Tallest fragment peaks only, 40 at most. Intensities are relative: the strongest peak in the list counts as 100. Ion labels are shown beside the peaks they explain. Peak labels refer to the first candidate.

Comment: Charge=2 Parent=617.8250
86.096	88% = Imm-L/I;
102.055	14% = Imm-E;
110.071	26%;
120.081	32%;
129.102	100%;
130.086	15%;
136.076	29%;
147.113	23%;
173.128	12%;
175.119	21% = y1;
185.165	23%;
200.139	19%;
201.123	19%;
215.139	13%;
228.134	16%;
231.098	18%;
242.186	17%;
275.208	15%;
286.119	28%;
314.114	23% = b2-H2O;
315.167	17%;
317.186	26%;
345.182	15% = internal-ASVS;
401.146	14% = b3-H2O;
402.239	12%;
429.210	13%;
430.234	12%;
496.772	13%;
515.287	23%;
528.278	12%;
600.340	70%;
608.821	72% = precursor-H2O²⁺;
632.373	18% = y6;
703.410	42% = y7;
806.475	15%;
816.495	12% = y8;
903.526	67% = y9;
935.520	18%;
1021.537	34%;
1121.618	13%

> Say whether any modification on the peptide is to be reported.
Yes. Reportable: oxidation on W1.

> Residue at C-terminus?
Residue: arginine (R).

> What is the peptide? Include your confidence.
W(+15.99)ESIASVSALR 98%

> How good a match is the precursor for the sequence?
With a calculated m/z of 617.8250, the error comes to +0.1 ppm.